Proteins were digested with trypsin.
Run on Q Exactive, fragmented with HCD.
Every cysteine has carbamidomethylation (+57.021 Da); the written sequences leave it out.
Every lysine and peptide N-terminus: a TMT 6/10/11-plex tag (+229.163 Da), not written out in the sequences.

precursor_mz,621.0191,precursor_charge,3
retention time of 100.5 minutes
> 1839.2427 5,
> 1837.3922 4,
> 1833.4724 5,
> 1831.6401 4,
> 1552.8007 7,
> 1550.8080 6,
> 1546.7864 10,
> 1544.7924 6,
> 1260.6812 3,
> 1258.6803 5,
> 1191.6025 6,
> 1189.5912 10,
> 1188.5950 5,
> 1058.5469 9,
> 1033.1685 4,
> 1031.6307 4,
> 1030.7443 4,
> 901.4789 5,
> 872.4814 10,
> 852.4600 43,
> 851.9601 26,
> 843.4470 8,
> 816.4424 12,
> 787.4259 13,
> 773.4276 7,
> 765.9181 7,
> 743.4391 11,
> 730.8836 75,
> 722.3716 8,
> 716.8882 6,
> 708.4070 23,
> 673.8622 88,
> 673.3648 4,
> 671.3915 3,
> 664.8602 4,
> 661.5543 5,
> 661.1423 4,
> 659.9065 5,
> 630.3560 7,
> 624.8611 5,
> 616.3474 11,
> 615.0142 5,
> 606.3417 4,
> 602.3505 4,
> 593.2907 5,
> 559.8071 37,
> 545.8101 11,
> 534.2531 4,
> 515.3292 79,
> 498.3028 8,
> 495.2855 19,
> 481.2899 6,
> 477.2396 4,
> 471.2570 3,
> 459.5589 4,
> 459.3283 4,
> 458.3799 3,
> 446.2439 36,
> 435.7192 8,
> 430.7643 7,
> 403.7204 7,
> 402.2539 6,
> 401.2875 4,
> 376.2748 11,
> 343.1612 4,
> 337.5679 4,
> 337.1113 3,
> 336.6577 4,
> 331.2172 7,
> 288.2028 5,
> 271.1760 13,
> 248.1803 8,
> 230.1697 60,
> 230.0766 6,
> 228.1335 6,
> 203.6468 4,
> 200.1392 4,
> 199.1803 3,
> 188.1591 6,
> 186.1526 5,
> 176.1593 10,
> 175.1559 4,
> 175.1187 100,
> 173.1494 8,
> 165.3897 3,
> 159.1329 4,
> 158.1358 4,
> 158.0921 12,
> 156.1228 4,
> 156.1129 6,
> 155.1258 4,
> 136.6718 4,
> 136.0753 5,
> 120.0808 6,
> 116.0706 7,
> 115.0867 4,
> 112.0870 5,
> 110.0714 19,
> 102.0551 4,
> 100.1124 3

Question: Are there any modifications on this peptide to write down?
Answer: No modifications to list.

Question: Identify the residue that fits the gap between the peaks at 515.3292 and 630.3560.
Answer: Observed 115.0268, residue mass 115.0269, matched to aspartate (D).

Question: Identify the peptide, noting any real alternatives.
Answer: TDKGEELDNLIR, 0.99

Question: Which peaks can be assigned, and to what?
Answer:
102.06  E immonium
112.09  R-NH3 immonium
158.09  y1-NH3+
175.12  y1+
200.14  NL-CO internal
228.13  NL internal
230.08  DN internal
230.17  intact tag
271.18  y2-NH3+
288.20  y2+
331.22  b1+
343.16  LDN internal
401.29  y3+
402.25  b3++
430.76  b4++
446.24  b2+
495.29  b5++
498.30  y4-NH3+
515.33  y4+
559.81  b6++
615.01  precursor-H2O+++
616.35  b7++
630.36  y5+
664.86  b8-H2O++
673.86  b8++
708.41  y10++
722.37  b9-NH3++
730.88  b9++
743.44  y6+
765.92  y11++
787.43  b10++
872.48  y7+
1058.55  y9+

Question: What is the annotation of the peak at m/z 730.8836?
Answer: m/z 730.8836 is labelled b9++, which refers to the first 9 residues (TDKGEELDN), charge 2+.